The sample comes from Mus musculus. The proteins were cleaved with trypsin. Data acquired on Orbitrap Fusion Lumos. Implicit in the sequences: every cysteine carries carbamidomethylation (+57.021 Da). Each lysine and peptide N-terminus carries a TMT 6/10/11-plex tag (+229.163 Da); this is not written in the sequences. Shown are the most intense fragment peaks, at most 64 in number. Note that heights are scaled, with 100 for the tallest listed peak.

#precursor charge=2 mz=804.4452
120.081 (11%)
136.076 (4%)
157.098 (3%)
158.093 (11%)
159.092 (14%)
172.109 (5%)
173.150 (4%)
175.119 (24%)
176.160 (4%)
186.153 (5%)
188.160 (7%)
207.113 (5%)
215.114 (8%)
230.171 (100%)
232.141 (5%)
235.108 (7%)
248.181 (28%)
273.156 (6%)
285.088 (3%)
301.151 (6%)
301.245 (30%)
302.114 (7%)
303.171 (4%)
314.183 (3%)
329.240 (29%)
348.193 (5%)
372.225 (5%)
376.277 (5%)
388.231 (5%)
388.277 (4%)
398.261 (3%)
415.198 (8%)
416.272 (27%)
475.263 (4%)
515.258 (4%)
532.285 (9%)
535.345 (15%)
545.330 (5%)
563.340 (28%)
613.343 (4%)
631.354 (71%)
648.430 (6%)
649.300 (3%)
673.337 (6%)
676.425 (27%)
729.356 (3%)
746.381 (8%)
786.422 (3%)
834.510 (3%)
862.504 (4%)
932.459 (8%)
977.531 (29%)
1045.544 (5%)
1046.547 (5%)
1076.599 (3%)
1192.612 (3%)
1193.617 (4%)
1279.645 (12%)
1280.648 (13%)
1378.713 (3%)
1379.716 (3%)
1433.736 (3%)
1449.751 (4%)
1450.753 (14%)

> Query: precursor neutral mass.
Taking the proton mass 1.00728 off the m/z and then multiplying by 2 gives 1606.876 Da.

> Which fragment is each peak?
{"y1 +R": 175.12, "y2 +G": 232.14, "y4 +GV": 388.23, "y5 +S": 475.26, "y6 +G": 532.29, "y7 +V": 631.35, "y8 +D": 746.38, "y9 +W": 932.46, "y10 +L": 1045.54, "y11 +F": 1192.61, "y12 +S": 1279.65, "b1 +V": 329.24, "b2 +S": 416.27, "b3 +F": 563.34, "b4 +L": 676.43, "b5 +W": 862.50, "b6 +D": 977.53, "b7 +V": 1076.60, "y1-NH3": 158.09, "y2-NH3": 215.11, "y3-NH3": 314.18, "y6-NH3": 515.26, "y7-H2O": 613.34, "y8-NH3": 729.36, "b2-H2O": 398.26, "b3-H2O": 545.33, "a1": 301.25, "a2": 388.28, "a3": 535.35, "a4": 648.43, "a5": 834.51, "VG internal": 157.10, "SF-CO internal": 207.11, "SF internal": 235.11, "VGSG internal": 301.15, "WD internal": 302.11, "SFL internal": 348.19, "LWD internal": 415.20, "imm F": 120.08, "imm W": 159.09, "intact tag": 230.17, "y10 M+1": 1046.55, "y11 M+1": 1193.62, "y12 M+1": 1280.65}

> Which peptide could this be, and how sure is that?
VSFLWDVGSGVGR, probability 99%

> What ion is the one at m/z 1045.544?
m/z 1045.544 corresponds to y10, i.e. the last 10 residues (LWDVGSGVGR), charge 1+.

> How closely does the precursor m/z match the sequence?
Computed m/z 804.4408, giving +5.5 ppm error.

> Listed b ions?
b1, b2, b3, b4, b5, b6 and b7.

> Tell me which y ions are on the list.
y1, y2, y4, y5, y6, y7, y8, y9, y10, y11 and y12.